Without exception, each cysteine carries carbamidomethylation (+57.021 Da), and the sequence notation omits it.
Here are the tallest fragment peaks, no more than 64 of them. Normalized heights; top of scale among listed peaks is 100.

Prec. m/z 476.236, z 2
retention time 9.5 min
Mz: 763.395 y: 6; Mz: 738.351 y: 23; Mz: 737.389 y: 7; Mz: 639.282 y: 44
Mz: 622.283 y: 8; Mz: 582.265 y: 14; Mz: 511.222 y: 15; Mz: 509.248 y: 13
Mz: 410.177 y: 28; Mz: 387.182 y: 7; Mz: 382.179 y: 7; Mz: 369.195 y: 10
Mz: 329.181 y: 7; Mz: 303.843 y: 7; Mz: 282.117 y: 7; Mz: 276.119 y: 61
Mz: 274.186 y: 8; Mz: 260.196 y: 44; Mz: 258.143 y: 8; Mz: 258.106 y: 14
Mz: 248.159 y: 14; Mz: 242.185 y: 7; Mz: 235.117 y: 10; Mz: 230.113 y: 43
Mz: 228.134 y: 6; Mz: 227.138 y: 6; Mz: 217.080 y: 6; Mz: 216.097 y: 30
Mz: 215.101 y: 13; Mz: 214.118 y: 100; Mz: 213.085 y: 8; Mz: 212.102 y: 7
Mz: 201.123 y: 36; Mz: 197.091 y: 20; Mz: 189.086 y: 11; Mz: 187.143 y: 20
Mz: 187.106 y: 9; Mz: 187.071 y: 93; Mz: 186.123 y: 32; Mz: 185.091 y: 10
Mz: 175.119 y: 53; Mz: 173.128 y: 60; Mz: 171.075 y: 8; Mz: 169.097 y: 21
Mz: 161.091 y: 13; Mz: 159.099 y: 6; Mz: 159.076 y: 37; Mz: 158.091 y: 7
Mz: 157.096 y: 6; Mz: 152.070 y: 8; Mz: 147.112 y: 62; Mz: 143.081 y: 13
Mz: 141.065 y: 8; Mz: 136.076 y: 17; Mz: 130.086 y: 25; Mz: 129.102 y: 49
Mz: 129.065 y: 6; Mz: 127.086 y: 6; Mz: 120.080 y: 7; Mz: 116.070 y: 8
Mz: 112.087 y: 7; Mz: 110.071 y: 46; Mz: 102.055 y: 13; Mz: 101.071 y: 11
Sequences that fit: {"VNVGAGSHPN": "confident, 99%"}
Modified residues: none
Chemical formula: C39H62N14O14
Theoretical neutral mass: 950.4570 Da
Matched intensity: 30%
Protein match: Filamin-A (FLNA, P21333)
Location: 761-770
Protein's organism: Homo sapiens
Neutral mass: 950.457 Da
Peptide ends: one end was not made by the enzyme
Order not shown by the fragments: V1-N2, G6-H8, P9-N10
Marked peaks: [(110.071, "H immonium"), (186.123, "a2"), (197.091, "b2-NH3"), (212.102, "y2-H2O"), (213.085, "y2-NH3"), (214.118, "b2"), (216.097, "internal AGS"), (228.134, "internal VGA"), (230.113, "y2"), (282.117, "internal GSH"), (511.222, "y5"), (582.265, "y6"), (639.282, "y7"), (738.351, "y8")]

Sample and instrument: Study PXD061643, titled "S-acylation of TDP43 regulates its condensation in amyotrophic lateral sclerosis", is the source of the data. Sample source (organism): Homo sapiens. Sample details: strain: SH-SY5Y; material: cells; genotype: TurboID-TDP43 C244A mutant; extract: streptavidin pull-down. The enzyme used for digestion was trypsin. For these measurements the instrument was Q Exactive and fragmentation was done by HCD.